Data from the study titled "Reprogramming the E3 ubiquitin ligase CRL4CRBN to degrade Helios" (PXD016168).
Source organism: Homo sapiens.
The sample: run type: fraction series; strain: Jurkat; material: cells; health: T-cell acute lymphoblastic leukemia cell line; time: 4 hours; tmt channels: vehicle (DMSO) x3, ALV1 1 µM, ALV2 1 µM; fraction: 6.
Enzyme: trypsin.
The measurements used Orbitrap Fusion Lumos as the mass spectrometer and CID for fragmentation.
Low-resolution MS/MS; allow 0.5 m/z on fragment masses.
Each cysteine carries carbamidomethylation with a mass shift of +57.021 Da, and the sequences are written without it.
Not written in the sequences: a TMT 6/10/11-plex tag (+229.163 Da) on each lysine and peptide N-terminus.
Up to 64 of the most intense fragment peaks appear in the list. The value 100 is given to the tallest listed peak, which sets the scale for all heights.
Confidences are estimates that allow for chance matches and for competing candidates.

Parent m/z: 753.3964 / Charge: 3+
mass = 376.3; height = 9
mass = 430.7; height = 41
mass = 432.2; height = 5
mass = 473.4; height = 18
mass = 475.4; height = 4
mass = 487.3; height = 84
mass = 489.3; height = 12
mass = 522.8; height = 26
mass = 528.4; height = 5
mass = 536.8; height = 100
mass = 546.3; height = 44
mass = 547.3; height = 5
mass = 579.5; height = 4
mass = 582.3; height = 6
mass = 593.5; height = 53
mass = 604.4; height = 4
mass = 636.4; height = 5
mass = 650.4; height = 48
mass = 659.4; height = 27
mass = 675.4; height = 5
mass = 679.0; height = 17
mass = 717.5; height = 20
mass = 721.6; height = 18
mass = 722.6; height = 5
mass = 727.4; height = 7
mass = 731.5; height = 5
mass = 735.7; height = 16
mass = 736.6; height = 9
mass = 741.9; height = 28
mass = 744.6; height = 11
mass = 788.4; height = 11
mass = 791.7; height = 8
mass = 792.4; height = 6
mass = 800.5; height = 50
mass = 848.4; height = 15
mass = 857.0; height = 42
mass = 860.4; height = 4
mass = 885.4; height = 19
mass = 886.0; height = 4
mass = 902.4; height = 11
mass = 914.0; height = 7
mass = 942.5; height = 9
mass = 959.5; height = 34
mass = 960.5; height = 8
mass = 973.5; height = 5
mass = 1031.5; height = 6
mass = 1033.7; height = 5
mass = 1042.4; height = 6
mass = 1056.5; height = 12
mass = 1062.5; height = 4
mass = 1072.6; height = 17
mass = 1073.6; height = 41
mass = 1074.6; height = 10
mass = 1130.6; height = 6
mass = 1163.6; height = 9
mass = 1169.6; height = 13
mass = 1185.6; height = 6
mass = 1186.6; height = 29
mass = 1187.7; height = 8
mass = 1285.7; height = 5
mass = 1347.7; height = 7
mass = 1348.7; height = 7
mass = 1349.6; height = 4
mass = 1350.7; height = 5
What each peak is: 430.7 = b5^2; 432.2 = y4; 487.3 = b6^2; 489.3 = y5; 536.8 = b7^2; 546.3 = y6; 547.3 = y6+i; 582.3 = b3; 593.5 = b8^2; 650.4 = b9^2; 659.4 = y7; 679.0 = b10^2; 717.5 = a4; 788.4 = y8; 800.5 = b12^2; 848.4 = b13-NH3^2 or b13-H2O^2; 857.0 = b13^2; 860.4 = b5; 885.4 = b14^2 or y9-NH3; 902.4 = y9; 914.0 = b15^2; 942.5 = b16^2; 959.5 = y10; 960.5 = y10+i; 973.5 = b6; 1033.7 = b18-H2O^2; 1056.5 = y11-NH3; 1072.6 = b7; 1073.6 = y11; 1074.6 = y11+i; 1185.6 = b8; 1186.6 = y12; 1187.7 = y12+i; 1285.7 = y13
Putative IDs:
1. SQHYDLVLNGNEIGGGSIR: secure
Mods: only the fixed ones; Error: +0.9 ppm; Backbone bonds with an ion: 13 of 18; Source protein: Aspartate--tRNA ligase, mitochondrial (DARS2, Q6PI48); Precursor neutral mass: 2257.167 Da; Order not shown by the fragments: S1-H3, Y4-D5, S17-R19